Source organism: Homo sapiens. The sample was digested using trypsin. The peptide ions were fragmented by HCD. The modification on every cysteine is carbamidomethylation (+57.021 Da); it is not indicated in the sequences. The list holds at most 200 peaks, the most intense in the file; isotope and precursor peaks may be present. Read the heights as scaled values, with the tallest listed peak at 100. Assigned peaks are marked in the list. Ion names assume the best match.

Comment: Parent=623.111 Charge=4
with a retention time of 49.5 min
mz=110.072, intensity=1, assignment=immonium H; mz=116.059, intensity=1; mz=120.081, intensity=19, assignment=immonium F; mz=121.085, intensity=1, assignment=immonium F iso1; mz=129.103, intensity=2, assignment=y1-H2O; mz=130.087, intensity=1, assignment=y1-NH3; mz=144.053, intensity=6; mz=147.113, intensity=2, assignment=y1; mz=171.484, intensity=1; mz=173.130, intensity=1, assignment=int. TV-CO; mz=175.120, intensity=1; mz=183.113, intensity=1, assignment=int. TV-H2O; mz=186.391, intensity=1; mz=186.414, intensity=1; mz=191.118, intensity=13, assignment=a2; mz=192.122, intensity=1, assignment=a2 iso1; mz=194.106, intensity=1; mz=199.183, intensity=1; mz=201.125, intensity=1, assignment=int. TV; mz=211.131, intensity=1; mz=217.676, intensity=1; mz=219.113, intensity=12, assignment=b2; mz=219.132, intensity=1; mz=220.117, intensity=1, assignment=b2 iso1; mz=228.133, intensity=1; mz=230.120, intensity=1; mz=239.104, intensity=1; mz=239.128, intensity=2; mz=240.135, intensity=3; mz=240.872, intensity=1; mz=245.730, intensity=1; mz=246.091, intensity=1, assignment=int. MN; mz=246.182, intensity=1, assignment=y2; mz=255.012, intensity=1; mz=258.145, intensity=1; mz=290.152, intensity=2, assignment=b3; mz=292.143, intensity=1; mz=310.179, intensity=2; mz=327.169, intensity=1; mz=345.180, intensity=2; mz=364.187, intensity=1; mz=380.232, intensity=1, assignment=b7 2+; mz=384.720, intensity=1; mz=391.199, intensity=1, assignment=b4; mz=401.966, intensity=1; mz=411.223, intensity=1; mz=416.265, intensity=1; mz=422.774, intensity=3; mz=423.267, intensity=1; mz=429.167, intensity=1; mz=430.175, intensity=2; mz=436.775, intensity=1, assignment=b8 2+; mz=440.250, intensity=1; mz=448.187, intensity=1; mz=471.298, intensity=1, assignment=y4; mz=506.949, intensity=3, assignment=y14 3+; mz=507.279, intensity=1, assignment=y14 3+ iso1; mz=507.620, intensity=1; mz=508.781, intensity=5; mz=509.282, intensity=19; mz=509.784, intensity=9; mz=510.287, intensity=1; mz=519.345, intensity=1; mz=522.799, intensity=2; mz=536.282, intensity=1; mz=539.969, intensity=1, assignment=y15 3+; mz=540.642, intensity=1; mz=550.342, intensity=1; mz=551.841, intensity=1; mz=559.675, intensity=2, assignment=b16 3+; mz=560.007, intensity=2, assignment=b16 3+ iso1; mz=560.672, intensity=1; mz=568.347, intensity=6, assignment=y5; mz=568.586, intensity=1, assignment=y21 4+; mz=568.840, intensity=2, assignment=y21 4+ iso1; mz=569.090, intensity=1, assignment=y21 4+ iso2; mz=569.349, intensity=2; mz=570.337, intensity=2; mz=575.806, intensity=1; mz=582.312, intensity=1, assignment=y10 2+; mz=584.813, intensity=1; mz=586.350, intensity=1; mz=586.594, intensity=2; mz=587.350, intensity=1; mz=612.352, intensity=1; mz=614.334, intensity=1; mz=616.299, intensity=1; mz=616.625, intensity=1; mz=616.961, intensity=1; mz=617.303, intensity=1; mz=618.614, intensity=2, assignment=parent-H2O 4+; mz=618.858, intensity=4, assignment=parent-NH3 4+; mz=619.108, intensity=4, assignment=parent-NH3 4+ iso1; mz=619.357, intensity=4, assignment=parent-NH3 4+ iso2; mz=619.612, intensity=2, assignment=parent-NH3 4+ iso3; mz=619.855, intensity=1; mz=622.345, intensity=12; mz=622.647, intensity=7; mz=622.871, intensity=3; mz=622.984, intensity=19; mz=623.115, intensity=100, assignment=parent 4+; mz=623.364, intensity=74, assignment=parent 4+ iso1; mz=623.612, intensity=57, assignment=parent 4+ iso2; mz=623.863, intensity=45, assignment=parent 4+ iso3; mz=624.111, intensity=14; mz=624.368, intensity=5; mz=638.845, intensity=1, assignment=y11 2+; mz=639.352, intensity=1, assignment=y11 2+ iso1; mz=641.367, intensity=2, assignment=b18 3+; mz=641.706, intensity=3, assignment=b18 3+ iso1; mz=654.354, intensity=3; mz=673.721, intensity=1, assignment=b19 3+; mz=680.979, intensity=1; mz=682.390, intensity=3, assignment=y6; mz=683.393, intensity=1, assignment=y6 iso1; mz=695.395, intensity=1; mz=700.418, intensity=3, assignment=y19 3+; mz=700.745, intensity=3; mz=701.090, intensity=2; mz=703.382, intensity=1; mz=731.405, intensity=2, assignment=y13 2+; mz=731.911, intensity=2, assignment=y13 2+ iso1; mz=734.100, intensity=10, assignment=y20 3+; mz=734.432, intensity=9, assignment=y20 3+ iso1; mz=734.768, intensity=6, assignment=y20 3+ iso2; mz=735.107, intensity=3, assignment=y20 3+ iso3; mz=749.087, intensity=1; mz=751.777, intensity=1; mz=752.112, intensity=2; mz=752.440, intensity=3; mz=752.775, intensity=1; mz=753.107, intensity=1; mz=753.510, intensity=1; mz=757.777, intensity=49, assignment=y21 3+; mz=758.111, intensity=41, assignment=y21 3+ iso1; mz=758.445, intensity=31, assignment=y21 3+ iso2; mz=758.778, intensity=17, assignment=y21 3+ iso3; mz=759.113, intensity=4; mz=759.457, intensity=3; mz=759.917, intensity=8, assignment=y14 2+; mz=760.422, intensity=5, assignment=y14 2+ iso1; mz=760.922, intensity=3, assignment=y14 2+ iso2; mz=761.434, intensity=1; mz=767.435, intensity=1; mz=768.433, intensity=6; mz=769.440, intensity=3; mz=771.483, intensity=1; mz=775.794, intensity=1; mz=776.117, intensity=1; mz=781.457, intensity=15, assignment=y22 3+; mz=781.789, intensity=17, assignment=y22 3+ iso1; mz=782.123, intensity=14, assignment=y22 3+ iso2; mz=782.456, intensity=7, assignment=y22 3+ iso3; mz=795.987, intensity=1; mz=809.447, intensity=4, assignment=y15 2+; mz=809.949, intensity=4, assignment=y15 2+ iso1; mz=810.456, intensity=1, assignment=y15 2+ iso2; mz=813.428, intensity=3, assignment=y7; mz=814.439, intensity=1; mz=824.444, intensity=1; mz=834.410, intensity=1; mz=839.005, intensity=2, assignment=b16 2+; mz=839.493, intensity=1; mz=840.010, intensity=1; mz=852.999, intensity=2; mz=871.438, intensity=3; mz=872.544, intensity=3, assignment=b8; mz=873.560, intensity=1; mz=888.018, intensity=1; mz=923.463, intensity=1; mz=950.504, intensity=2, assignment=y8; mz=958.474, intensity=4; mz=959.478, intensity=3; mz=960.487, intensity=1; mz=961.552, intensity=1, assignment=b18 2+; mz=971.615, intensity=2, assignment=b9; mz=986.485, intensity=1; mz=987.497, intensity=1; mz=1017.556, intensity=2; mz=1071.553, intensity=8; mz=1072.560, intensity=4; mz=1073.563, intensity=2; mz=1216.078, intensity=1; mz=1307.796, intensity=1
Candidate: FAATVRLLVGGKLNVHMNPPQVK
Confidence: confident, 99%
Other possibilities: none close
Calculated monoisotopic mass: 2488.4101 Da | Share of listed intensity explained: 74% | Bond coverage: 17 of 22 | Neutral mass: 2488.415 Da | Residues the ladder does not order: V5-L7, G11-K12, N14-V15, P20-Q21